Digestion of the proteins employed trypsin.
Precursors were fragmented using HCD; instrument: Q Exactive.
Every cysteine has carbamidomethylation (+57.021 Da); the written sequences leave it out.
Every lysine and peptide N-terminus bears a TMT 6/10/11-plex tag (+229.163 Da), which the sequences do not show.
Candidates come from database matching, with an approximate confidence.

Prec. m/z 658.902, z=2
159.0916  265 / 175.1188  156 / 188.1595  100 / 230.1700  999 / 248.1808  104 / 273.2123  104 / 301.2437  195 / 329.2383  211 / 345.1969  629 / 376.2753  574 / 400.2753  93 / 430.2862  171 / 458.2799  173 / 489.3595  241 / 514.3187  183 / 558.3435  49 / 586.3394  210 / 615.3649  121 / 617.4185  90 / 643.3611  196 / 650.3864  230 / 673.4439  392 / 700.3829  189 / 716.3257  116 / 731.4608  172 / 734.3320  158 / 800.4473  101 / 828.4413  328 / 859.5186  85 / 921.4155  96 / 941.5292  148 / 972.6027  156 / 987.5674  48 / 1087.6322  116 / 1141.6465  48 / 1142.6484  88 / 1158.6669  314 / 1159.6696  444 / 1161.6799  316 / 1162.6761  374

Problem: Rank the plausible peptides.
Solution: DIQNQLK (fairly high, 85%); or DLQNQLK (very low, 10%)

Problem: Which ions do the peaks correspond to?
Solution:
ion	m/z
whole tag	230.17
b1	345.20
y1	376.28
b5	828.44
y2	489.36
parent-NH3++	650.39
b3	586.34
b4	700.38
b2	458.28
y4	731.46
a2	430.29
y6	972.60
b6	941.53
a5	800.45
y3	617.42
y5	859.52
a3	558.34